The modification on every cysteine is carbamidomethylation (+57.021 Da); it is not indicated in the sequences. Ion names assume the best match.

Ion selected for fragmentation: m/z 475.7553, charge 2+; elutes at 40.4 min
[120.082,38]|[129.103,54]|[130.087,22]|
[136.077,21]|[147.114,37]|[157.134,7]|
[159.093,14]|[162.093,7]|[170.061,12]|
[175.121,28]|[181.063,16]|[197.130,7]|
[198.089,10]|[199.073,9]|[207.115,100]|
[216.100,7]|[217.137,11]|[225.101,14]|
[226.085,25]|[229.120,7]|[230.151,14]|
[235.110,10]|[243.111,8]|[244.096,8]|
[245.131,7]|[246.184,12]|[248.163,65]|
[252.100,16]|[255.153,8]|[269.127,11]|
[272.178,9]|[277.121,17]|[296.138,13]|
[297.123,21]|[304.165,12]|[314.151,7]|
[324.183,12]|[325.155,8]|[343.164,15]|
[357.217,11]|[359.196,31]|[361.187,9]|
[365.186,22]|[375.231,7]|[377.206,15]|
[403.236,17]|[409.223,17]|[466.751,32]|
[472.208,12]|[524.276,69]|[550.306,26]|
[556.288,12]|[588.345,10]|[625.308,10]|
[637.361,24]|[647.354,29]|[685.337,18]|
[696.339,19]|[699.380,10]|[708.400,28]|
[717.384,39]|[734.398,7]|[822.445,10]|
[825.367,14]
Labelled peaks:
- y_1+ +K, 147.114
- y_2+ +T, 248.163
- y_3+ +E, 377.206
- y_4+ +F, 524.276
- y_5+ +L, 637.361
- y_6+ +A, 708.400
- y_7+ +N, 822.445
- b_2+ +QN, 243.111
- b_3+ +A, 314.151
- y_1-H2O+, 129.103
- y_1-NH3+, 130.087
- y_2-H2O+, 230.151
- y_3-H2O+, 359.196
- b_2-H2O+, 225.101
- b_2-NH3+, 226.085
- b_3-H2O+, 296.138
- b_3-NH3+, 297.123
- b_4-H2O+, 409.223
- b_5-H2O+, 556.288
- b_6-H2O+, 685.337
- precursor-H2O++, 466.751
- FE internal, 277.121
- Imm-F, 120.082
Interpretation: QNALFETK
Assignment confidence: 99%
Modified residues: none | Elemental formula: C42H67N11O14 | Calculated monoisotopic mass: 949.4869 Da | Precursor mass error: +9.6 ppm | Explained intensity: 48% | Observed mass: 949.496 Da | Stretches of unproven order: none

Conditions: The digestion used trypsin. Data were collected with HCD fragmentation on Orbitrap Fusion Lumos.